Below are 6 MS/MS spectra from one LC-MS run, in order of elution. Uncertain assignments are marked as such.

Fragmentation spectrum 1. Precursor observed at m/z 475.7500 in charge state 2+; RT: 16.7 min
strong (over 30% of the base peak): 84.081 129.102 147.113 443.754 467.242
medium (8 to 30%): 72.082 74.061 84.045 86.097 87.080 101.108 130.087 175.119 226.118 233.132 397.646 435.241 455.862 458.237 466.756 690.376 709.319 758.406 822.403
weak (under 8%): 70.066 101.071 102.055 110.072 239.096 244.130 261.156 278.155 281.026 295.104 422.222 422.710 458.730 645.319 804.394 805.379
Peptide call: KLEM[Oxidation]ATNK, probability 90%
Calculated monoisotopic mass: 949.4903 Da
Measured neutral mass: 949.485 Da
Residues the ladder does not order: E3-T6
Fragment assignments:
- 129.102: y1-H2O
- 84.081: imm K-NH3
- 443.754: parent-CH4SO++
- 147.113: y1
- 467.242: parent-NH3++
- 822.403: y7
- 74.061: imm T
- 709.319: y6
- 130.087: y1-NH3
- 86.097: imm L/I
- 758.406: y7-CH4SO
- 101.108: a1
- 84.045: imm E-H2O
- 261.156: y2
- 805.379: y7-NH3
- 645.319: y6-CH4SO
- 244.130: y2-NH3
- 804.394: b7
- 102.055: imm E

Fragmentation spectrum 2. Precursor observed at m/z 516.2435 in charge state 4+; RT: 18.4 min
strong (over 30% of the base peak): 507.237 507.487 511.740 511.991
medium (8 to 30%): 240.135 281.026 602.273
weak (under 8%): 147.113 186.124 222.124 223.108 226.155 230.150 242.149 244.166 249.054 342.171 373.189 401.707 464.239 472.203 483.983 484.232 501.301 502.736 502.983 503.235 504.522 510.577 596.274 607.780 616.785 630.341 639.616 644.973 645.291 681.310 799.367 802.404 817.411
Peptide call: EKGEKEEEDKDDEEKPK, probability 99%
Calculated monoisotopic mass: 2060.9386 Da
Measured neutral mass: 2060.945 Da
Residues the ladder does not order: G3-E6, E8-D11, E14-K15
Fragment assignments:
- 511.991: parent-NH3++++
- 511.740: parent-H2O++++
- 602.273: y15+++
- 240.135: b2-H2O
- 244.166: y2
- 681.310: y11++
- 483.983: y16++++
- 186.124: int(KG)
- 147.113: y1
- 501.301: y4
- 630.341: y5
- 230.150: a2
- 226.155: y2-H2O
- 484.232: y16++++ M+1
- 342.171: b6-H2O++
- 373.189: y6++
- 607.780: y10-H2O++
- 616.785: y10++
- 242.149: y4-H2O++
- 644.973: y16+++

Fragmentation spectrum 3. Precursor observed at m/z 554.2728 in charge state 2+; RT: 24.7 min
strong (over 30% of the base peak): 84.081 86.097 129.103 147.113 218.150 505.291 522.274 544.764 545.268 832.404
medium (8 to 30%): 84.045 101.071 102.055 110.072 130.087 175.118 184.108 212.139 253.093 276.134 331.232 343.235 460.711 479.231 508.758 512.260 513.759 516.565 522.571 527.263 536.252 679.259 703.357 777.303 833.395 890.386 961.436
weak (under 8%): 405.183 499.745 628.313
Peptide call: M[Oxidation]KEQEDLAK, probability 99%
Calculated monoisotopic mass: 1106.5278 Da
Measured neutral mass: 1106.531 Da
Residues the ladder does not order: M1-K2, Q4-D6
Fragment assignments:
- 129.103: y1-H2O
- 84.081: imm K-NH3
- 147.113: y1
- 522.274: parent-CH4SO++
- 545.268: parent-H2O++
- 832.404: y7
- 86.097: imm L/I
- 218.150: y2
- 130.087: y1-NH3
- 102.055: imm E
- 276.134: b2
- 212.139: b2-CH4SO
- 84.045: imm E-H2O
- 331.232: y3
- 777.303: b6
- 101.071: imm Q
- 703.357: y6
- 890.386: b7
- 961.436: b8
- 405.183: b3

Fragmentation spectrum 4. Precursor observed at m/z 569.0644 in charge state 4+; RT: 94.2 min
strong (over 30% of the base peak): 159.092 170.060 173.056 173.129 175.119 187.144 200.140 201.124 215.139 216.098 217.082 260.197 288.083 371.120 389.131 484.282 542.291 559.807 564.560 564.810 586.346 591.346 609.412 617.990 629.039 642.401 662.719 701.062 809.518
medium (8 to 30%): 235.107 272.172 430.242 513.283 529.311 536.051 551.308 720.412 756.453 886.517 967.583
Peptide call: DGDTLNQHGIKDGLTVHLVIK, probability 90%
Calculated monoisotopic mass: 2272.2175 Da
Measured neutral mass: 2272.228 Da
Residues the ladder does not order: D1-G2, N6-L14, T15-V16, H17-V19, I20-K21
Fragment assignments:
- 173.056: b2
- 662.719: y18+++
- 629.039: y17+++
- 591.346: y16+++
- 288.083: b3
- 564.810: parent-NH3++++
- 701.062: y19+++
- 173.129: int(TV-CO)
- 187.144: int(TL-CO)
- 564.560: parent-H2O++++
- 215.139: int(TL)
- 201.124: int(TV)
- 389.131: b4
- 809.518: y7
- 609.412: y5
- 260.197: y2
- 217.082: int(DT)
- 371.120: b4-H2O
- 886.517: y16++
- 756.453: y14-H2O++

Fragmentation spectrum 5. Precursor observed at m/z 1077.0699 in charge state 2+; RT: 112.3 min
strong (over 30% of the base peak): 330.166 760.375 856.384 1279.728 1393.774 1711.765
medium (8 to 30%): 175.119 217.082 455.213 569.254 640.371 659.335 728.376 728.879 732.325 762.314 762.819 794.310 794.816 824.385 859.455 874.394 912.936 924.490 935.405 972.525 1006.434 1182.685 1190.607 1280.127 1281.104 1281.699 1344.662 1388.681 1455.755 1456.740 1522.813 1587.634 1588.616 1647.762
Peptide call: AAYPDLENPPLLVTPSQ[Deamidated]QAK, probability 50%; or AAYPDLENPPLLVTPSQQ[Deamidated]AK, probability 40%
Measured neutral mass: 2152.125 Da
Fragment assignments for the leading candidate:
- 1279.728: y12
- 856.384: b8-H2O
- 760.375: y7
- 1393.774: y13
- 659.335: y6
- 924.490: y17++
- 217.082: int(SQ[Deamidated])
- 569.254: int(PDLEN)
- 1182.685: y11
- 874.394: b8
- 859.455: y8
- 455.213: int(PDLE)
- 1522.813: y14
- 640.371: y12++
- 972.525: y9

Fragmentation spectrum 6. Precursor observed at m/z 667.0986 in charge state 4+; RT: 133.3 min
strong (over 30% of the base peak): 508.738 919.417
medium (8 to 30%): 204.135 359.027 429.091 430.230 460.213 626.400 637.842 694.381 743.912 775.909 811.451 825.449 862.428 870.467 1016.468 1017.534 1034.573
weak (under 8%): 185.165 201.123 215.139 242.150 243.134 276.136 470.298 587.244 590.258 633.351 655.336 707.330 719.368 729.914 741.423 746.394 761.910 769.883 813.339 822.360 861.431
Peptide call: RLGSLVDEFKELVYPPDYNPEGK, probability 99%
Calculated monoisotopic mass: 2664.3435 Da
Measured neutral mass: 2664.365 Da
Residues the ladder does not order: R1-V6, K10-E11, Y18-N19, P20-E21, G22-K23
Fragment assignments:
- 508.738: y9++
- 919.417: y8
- 1017.534: b9
- 1016.468: y9
- 743.912: b13++
- 825.449: b14++
- 694.381: b12++
- 460.213: y8++
- 204.135: y2
- 626.400: b6
- 637.842: b11++
- 870.467: b8
- 430.230: y4
- 707.330: y6
- 822.360: y7
- 470.298: int(KELV)
- 741.423: b7
- 243.134: int(EL)
- 215.139: int(EL-CO)
- 587.244: int(PPDYN)
- 201.123: int(SL)

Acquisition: The analysed material came from Homo sapiens. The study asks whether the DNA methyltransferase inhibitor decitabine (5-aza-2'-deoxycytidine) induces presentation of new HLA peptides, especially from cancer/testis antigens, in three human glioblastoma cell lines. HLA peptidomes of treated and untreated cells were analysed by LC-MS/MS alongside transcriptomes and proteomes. Recorded for this sample: material: glioblastoma cell line cells. Fragmentation mode: HCD.